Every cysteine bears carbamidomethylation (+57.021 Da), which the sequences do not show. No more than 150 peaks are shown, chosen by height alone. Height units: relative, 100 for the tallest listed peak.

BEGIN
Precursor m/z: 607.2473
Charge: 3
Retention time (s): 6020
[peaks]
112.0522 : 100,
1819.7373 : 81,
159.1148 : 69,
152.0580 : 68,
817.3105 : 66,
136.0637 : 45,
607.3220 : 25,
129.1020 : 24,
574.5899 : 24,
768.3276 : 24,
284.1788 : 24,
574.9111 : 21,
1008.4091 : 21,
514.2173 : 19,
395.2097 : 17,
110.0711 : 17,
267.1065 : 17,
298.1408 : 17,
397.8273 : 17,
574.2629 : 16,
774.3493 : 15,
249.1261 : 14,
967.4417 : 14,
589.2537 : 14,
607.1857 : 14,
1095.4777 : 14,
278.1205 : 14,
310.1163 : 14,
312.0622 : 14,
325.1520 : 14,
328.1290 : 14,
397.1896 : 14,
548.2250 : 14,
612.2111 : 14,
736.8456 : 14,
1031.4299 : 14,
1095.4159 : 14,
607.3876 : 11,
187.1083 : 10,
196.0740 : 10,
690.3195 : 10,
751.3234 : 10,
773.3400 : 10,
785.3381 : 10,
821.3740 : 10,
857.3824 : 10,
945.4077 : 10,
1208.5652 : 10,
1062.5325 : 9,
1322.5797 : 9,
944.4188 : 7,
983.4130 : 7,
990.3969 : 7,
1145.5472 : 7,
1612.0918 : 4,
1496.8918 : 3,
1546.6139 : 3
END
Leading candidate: SVS(ph)SGNLSSM(ox)DM(ox)VEHK
Conf.: tentative, 55%
Other contenders: SVSS(ph)GNLSSM(ox)DM(ox)VEHK [tentative, 45%]
Measured neutral mass: 1818.720 Da
Identified fragments for the leading candidate:
- 1819.7373: p
- 159.1148: a2
- 817.3105: y14++
- 129.1020: y1-H2O
- 574.5899: p-H3PO4+++
- 768.3276: y14-H3PO4++
- 284.1788: y2
- 1008.4091: y8
- 514.2173: b6-H3PO4
- 395.2097: y3-H2O
- 110.0711: Imm-H
- 774.3493: y6
- 312.0622: int. S(ph)SG
- 548.2250: y9++
- 612.2111: b6
- 1095.4159: y9
- 187.1083: b2
- 690.3195: y12++
- 857.3824: y7-CH4SO
- 1208.5652: y10
- 1322.5797: y11
- 944.4188: y8-CH4SO
- 990.3969: y8-H2O

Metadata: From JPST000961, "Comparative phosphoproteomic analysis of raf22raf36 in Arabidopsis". The sample derives from Arabidopsis thaliana. Proteolysis was carried out with trypsin. What were the spectra measured on? TripleTOF 5600.